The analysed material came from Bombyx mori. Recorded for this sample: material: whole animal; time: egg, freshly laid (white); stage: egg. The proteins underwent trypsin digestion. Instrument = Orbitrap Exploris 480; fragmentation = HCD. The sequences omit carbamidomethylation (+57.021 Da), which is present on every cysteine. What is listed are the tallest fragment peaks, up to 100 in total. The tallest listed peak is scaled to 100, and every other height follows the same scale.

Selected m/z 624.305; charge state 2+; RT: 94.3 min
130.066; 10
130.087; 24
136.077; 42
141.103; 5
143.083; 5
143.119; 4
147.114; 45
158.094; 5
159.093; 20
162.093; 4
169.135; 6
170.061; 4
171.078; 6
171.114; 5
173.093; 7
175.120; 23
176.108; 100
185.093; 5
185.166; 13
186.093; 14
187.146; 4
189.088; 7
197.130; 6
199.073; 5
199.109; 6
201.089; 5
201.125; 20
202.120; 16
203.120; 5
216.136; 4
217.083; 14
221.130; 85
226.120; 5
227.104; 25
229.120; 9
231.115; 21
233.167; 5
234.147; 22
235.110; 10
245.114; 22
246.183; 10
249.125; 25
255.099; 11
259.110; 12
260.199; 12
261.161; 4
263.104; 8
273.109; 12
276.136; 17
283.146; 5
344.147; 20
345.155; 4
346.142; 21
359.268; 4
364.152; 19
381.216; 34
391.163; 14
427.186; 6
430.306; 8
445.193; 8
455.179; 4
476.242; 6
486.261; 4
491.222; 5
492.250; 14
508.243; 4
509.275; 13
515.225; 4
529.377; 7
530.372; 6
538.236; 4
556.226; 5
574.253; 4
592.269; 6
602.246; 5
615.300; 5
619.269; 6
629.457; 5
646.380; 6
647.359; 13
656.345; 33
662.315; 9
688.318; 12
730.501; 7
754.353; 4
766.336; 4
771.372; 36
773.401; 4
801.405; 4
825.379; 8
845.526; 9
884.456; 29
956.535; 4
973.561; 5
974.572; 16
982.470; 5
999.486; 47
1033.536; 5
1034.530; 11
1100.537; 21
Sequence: FTDLDFQFSK
Confidence: 99%
Mods: none
Cleavages seen: 9 of 9
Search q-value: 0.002
Termini: one end was not made by the enzyme
Residues whose order the peaks leave open: none
Fragment ions: 147.114 y1, 234.147 y2, 381.216 y3, 509.275 y4, 656.345 y5, 771.372 y6, 884.456 y7, 999.486 y8, 1100.537 y9, 249.125 b2, 364.152 b3, 592.269 b5, 130.087 y1-NH3, 216.136 y2-H2O, 492.250 y4-NH3, 754.353 y6-NH3, 231.115 b2-H2O, 346.142 b3-H2O, 574.253 b5-H2O, 221.130 a2, 615.300 prec-H2O²⁺, 344.147 internal DLD, 391.163 internal DFQ, 445.193 internal TDLD, 538.236 internal DFQF